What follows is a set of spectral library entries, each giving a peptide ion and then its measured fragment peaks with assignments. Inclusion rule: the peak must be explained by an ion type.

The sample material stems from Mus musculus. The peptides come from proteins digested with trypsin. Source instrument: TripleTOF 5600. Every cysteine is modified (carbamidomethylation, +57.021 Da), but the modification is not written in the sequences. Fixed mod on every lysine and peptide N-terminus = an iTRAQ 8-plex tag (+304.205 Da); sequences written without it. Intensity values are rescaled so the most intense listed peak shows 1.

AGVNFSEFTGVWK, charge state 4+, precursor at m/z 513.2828
433.268, 1.00 [b2]
159.091, 0.79 [imm. W]
376.249, 0.71 [b1]
451.312, 0.71 [y1]
646.374, 0.57 [b4]
637.394, 0.45 [y2]
532.335, 0.34 [b3]
231.112, 0.22 [internal-FT-H2O]
1009.526, 0.21 [b7]
504.341, 0.17 [a3]
862.454, 0.13 [b6-H2O]
217.079, 0.12 [internal-SE]
310.688, 0.10 [y2-NH3++]
880.485, 0.10 [b6]
793.482, 0.09 [y4]
793.461, 0.09 [b5]
249.124, 0.09 [internal-FT]
348.255, 0.07 [a1]
992.514, 0.07 [b7-NH3]
405.271, 0.07 [a2]
189.085, 0.07 [internal-SE-CO]
Confidence: confident, 99%